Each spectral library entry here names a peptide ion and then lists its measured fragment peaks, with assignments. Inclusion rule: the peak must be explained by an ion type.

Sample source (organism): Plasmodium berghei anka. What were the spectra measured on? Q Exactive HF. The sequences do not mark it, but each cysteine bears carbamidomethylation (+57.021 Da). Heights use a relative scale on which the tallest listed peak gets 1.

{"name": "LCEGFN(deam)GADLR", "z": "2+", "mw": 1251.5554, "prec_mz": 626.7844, "mass": [288.202, 850.397, 274.123, 102.055, 120.080, 979.438, 175.119, 646.317, 246.124, 266.152], "i": [1.000, 0.984, 0.800, 0.653, 0.649, 0.520, 0.455, 0.454, 0.358, 0.354], "ion": ["y2", "y8", "b2", "Imm-E", "Imm-F", "y9", "y1", "y6", "a2", "y5(2+)"]}
Estimated probability: 99%

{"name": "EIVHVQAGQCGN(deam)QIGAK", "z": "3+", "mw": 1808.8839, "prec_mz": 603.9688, "mass": [688.367, 848.393, 275.170, 129.102, 388.256, 147.113, 759.424, 129.065, 816.433, 237.135, 516.312, 834.454, 631.345, 215.141, 578.334, 962.497, 479.260, 353.701, 130.086, 706.382, 133.043, 186.088], "i": [1.000, 0.350, 0.322, 0.249, 0.220, 0.180, 0.172, 0.171, 0.167, 0.161, 0.157, 0.147, 0.143, 0.136, 0.135, 0.131, 0.129, 0.126, 0.122, 0.122, 0.119, 0.111], "ion": ["y7", "y8", "y3", "y1-H2O", "y4", "y1", "b7-H2O", "internal AG", "b8-H2O", "internal VH", "y5", "b8", "y6", "a2", "b5", "b9", "b4", "b6(2+)", "y1-NH3", "b6", "Imm-C(cam)", "internal GQ"]}
Estimated probability: 90%
Other contenders: EIVHVQAGQCGNQ(deam)IGAK 10%